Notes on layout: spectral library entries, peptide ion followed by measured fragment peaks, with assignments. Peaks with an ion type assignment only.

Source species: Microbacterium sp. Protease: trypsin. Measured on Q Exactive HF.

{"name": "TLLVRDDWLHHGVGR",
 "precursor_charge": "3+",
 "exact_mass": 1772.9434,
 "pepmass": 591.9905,
 "mass_to_charge": [159.092, 175.119, 185.165, 187.144, 213.160, 215.138, 388.230, 525.288, 662.344, 813.446, 999.522, 1084.612, 1112.616],
 "relInt": [13, 57, 52, 69, 20, 19, 80, 100, 18, 22, 14, 16, 52],
 "ion": ["immonium W", "y1", "int. LV-CO", "a2", "int. LV", "b2", "y4", "y5", "y6", "b7", "b8", "a9", "b9"]}
Confidence: confident